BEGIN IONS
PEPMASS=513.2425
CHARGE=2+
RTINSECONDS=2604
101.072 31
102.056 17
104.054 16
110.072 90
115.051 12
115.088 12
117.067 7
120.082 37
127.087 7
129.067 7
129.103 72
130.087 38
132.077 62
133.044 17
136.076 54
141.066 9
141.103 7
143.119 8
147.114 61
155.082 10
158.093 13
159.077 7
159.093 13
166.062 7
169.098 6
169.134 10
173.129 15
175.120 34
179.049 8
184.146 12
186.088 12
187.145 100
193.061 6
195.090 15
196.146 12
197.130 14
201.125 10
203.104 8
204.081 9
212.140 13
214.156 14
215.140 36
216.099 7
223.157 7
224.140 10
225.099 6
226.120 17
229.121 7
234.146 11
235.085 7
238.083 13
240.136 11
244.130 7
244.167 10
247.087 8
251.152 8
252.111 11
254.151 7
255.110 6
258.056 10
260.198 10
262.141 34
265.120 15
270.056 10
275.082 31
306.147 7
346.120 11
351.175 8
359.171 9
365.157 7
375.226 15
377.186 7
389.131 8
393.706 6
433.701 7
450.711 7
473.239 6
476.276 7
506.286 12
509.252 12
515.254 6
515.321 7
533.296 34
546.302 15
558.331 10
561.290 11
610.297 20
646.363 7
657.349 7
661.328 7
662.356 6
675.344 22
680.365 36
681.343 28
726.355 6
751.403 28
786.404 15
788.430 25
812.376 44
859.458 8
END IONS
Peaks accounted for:
ion	m/z
y1 +K	147.114
y2 +D	262.141
y3 +I	375.226
y4 +T	476.276
y5 +G	533.296
y6 +F	680.365
y7 +A	751.403
b2 +NC(cam)	275.082
b3 +A	346.120
y1-H2O	129.103
y1-NH3	130.087
y2-H2O	244.130
y6-H2O	662.356
b2-NH3	258.056
a2	247.087
int FGT	306.147
int AFGT	377.186
immonium F	120.082
immonium C(cam)	133.044
Interpretation: NC(cam)AFGTIDK
Match confidence: high, 99%
Mods: carbamidomethylation on C2
Calculated mass: 1024.4648 Da
Mass error: +5.5 ppm
Share of listed intensity explained: 28%
Bond coverage: 7 of 8
Protein match: IMS import disulfide relay-system CHCH-CHCH-like Cx9C domain-containing protein (CAALFM_C500850CA, Q5A1L3)
Residues: 97-105
Taxon: Candida albicans
Order taken from the database: N1-C2

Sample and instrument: Sample organism: Candida albicans. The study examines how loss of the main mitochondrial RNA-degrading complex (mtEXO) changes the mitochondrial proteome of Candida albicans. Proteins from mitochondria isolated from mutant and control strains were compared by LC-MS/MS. Sample conditions: material: isolated mitochondria; extract: FASP trypsin digest. Proteins were proteolysed with trypsin. The measurements used LTQ Orbitrap Elite as the mass spectrometer and HCD for fragmentation.